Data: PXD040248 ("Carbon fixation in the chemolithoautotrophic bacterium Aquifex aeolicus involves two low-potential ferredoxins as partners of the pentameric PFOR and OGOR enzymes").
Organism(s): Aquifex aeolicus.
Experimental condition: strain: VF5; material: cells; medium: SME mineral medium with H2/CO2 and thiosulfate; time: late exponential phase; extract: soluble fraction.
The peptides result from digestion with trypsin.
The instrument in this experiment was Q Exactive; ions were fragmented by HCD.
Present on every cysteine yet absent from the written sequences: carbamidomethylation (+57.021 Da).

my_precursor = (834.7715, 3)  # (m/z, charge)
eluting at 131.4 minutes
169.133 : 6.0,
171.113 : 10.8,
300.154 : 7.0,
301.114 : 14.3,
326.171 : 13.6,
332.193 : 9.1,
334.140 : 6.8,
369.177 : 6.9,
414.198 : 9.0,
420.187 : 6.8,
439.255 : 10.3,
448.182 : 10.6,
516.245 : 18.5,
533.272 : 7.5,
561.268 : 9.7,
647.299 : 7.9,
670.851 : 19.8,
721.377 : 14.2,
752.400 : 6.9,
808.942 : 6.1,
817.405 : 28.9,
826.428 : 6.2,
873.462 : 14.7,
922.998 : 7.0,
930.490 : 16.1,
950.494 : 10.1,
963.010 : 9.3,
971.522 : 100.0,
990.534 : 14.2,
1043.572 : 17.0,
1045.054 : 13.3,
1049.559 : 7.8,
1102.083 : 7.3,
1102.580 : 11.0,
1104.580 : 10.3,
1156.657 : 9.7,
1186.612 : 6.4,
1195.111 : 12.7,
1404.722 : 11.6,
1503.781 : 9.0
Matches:
- IGENFPVEIVNSVNPYRIEGQK 99%
PTMs: none | Calculated mass: 2501.2914 Da | Matched intensity: 65% | Bond coverage: 13 of 21 | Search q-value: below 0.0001 | Species: Aquifex aeolicus | Measured neutral mass: 2501.293 Da
Peaks accounted for:
971.52 → y17++
873.46 → y15++
301.11 → internal-GEN
990.53 → y8
326.17 → internal-PVE
1045.05 → y18++
1195.11 → y21++
1404.72 → y12
1102.58 → y19++ isotope
171.11 → b2
448.18 → internal-GENF
439.26 → internal-PVEI
1104.58 → y9
561.27 → b5
963.01 → y17-NH3++
332.19 → y3
414.20 → b4
1503.78 → y13
533.27 → a5
1102.08 → y19++
300.15 → b3
923.00 → y16++
752.40 → y13++
1186.61 → y10-NH3
808.94 → y14++